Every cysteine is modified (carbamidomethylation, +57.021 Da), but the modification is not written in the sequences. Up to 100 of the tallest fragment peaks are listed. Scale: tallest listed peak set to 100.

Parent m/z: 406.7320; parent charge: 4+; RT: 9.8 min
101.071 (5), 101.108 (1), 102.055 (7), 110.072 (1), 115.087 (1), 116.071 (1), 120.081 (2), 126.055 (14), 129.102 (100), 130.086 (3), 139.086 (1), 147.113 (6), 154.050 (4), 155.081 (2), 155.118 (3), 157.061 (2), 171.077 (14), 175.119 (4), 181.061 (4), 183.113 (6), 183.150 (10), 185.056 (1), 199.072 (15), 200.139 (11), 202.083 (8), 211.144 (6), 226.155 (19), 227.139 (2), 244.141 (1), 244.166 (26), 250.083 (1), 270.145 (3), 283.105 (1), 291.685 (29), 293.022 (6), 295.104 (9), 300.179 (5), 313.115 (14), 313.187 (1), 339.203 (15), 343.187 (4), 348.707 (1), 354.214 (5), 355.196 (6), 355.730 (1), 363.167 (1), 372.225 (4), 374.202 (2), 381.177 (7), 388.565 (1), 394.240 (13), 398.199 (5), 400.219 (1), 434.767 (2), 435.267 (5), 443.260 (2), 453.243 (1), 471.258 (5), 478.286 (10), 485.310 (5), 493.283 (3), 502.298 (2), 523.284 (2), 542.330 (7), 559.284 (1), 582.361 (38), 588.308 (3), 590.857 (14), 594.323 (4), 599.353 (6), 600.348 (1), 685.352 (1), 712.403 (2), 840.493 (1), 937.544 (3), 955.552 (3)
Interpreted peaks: immonium Q = 101.071; immonium K = 101.108; a1 = 102.055; y1-H2O = 129.102; y1-NH3 = 130.086; y1 = 147.113; b2-H2O = 199.072; y2-H2O = 226.155; y2-NH3 = 227.139; y2 = 244.166; y5^2 = 291.685; b3-H2O = 313.115; internal PKS = 313.187; internal PIQ = 339.203; y3-H2O = 354.214; y3-NH3 = 355.196; y6^2 = 355.730; y3 = 372.225; internal KSSA = 374.202; y11^3 = 394.240; internal PKSS = 400.219; y8^2 = 434.767; internal PKSSA = 471.258; y9^2 = 478.286; y4 = 485.310; y10^2 = 542.330; y5 = 582.361; y11^2 = 590.857; internal PKSSAK = 599.353; y9-H2O = 937.544; y9 = 955.552
Proposed peptide: ESNIPKSSAKPIQPK
Conf.: near certain
Lower-ranked matches: -
Precursor error: -0.2 ppm | Source protein: Thioredoxin domain-containing protein 2 (TXNDC2, Q86VQ3) | Position in protein: 146-160 | Species: Homo sapiens | Measured neutral mass: 1622.899 Da | Residues whose order the peaks leave open: E1-I4, S8-A9

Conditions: Material from Homo sapiens was analysed. Conditions of this sample: material: ejaculated spermatozoa. The digest was prepared with trypsin. Which fragmentation method? HCD.